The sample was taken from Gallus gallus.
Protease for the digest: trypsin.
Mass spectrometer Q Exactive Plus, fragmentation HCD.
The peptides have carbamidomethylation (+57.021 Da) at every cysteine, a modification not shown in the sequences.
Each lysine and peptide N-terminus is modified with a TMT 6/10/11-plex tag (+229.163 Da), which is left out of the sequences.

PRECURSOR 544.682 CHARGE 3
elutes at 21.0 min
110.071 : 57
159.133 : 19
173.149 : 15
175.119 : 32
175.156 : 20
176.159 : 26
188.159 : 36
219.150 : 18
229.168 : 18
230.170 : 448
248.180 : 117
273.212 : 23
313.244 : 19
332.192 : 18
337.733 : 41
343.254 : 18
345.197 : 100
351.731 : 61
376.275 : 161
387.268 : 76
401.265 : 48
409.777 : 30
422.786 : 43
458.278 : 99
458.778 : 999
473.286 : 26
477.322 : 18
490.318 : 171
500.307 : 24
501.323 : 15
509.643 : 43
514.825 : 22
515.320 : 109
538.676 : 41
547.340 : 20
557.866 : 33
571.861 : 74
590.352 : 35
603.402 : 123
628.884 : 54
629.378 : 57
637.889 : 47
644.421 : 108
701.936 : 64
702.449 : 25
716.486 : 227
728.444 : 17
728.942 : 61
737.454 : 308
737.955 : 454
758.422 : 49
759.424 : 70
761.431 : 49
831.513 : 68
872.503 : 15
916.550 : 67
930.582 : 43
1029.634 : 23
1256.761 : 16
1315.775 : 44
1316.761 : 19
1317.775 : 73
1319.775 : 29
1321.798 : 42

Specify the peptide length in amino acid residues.
The peptide is 8 residues long.

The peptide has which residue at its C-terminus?
K (lysine).

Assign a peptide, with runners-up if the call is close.
DKVDILNK [0.99]

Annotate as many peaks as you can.
230.170 -> intact tag | 345.197 -> b1+ | 351.731 -> b2++ | 376.275 -> y1+ | 401.265 -> b3++ | 458.778 -> b4++ | 490.318 -> y2+ | 515.320 -> b5++ | 538.676 -> parent-H2O+++ | 571.861 -> b6++ | 603.402 -> y3+ | 628.884 -> b7++ | 644.421 -> y7++ | 702.449 -> b2+ | 716.486 -> y4+ | 831.513 -> y5+ | 916.550 -> b4+ | 930.582 -> y6+ | 1029.634 -> b5+ | 1256.761 -> b7+